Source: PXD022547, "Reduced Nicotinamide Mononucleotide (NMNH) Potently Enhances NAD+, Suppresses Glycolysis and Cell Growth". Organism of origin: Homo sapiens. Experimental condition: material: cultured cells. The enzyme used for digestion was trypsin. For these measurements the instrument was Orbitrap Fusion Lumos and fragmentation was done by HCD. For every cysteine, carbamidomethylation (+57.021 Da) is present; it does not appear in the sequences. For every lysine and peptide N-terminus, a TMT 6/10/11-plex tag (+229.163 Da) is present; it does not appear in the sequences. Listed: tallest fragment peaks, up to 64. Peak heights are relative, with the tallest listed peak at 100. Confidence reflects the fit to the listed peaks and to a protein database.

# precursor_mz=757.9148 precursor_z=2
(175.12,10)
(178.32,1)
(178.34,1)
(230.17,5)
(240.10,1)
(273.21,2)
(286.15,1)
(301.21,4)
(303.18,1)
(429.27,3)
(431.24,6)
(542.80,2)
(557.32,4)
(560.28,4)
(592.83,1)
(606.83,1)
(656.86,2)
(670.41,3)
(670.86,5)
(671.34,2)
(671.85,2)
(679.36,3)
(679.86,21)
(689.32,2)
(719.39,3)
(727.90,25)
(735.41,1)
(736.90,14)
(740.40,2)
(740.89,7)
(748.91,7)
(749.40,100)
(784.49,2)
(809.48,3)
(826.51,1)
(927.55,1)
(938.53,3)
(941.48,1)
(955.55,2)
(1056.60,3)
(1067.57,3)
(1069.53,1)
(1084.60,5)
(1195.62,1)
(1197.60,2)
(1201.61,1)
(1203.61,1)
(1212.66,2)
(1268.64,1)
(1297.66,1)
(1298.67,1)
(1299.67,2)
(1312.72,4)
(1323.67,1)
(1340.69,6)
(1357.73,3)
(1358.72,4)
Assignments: [(175.12, "y1 +R"), (303.18, "y2 +Q"), (431.24, "y3 +Q"), (560.28, "y4 +E"), (689.32, "y5 +E"), (301.21, "b1 +A"), (429.27, "b2 +Q"), (557.32, "b3 +Q"), (670.41, "b4 +L"), (826.51, "b5 +R"), (955.55, "b6 +E"), (1084.60, "b7 +E"), (542.80, "b7 2+"), (1212.66, "b8 +Q"), (606.83, "b8 2+"), (670.86, "b9 2+ +Q"), (286.15, "y2-NH3"), (941.48, "y7-NH3"), (1069.53, "y8-NH3"), (1197.60, "y9-NH3"), (809.48, "b5-NH3"), (938.53, "b6-NH3"), (1067.57, "b7-NH3"), (1195.62, "b8-NH3"), (1323.67, "b9-NH3"), (273.21, "a1"), (927.55, "a6"), (1056.60, "a7"), (748.91, "p-H2O 2+"), (749.40, "p-NH3 2+"), (230.17, "whole tag")]
Peptide matches:
1. AQQLREEQQR [0.99]
Modifications: only the fixed ones | Error: -0.9 ppm | Explained intensity: 63% | Protein: Plectin (PLEC, Q15149) | Protein positions: 2664-2673 | Organism: Homo sapiens | Measured neutral mass: 1513.815 Da | Order taken from the database: none